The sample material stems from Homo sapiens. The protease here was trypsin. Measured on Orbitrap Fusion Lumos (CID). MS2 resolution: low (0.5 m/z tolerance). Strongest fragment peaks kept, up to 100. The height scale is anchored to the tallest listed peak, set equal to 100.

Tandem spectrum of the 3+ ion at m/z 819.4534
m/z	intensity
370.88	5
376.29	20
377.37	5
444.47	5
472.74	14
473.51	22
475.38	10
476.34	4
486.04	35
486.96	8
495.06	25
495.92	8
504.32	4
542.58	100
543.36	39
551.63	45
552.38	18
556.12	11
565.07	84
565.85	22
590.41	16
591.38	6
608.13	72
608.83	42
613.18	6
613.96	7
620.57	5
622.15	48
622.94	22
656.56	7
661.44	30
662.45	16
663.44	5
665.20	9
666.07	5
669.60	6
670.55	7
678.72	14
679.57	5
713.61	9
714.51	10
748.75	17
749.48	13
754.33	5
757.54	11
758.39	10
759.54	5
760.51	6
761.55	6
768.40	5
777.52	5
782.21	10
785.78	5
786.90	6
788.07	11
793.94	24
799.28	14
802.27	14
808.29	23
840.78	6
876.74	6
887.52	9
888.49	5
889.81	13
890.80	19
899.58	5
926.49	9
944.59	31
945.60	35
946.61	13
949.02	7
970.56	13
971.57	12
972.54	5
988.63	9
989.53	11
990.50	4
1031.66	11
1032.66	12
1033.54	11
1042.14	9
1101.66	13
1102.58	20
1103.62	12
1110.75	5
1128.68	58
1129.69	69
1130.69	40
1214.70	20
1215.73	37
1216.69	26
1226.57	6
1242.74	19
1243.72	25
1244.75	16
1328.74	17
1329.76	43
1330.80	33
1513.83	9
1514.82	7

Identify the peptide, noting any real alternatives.
[TMT6plex]-GPC[Carbamidomethyl]TLETLINPSPSVADVK[TMT6plex]
P(correct): 0.99
Other contenders: n/a

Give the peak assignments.
| m/z | ion |
|---|---|
| 376.29 | y1 |
| 377.37 | y1 M+1 |
| 475.38 | y2 |
| 565.07 | y9^2 |
| 590.41 | y3 |
| 591.38 | y3 M+1 |
| 608.13 | b9^2 |
| 622.15 | y10^2 |
| 661.44 | y4 |
| 662.45 | y4 M+1 |
| 665.20 | b10^2 |
| 678.72 | y11^2 |
| 713.61 | b11^2 |
| 760.51 | y5 |
| 785.78 | y13^2 |
| 887.52 | b6 |
| 888.49 | b6 M+1 |
| 926.49 | y7-H2O |
| 944.59 | y7 |
| 970.56 | b7-H2O |
| 988.63 | b7 |
| 1031.66 | y8 |
| 1101.66 | b8 |
| 1110.75 | y9-H2O |
| 1128.68 | y9 |
| 1214.70 | b9 |
| 1242.74 | y10 |
| 1328.74 | b10 |

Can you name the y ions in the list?
y1, y2, y3, y4, y5, y7, y8, y9, y10, y11 and y13.

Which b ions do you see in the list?
b6, b7, b8, b9, b10 and b11.

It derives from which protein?
Ral GTPase-activating protein subunit alpha-2 (RALGAPA2, Q2PPJ7), residues 167 to 185.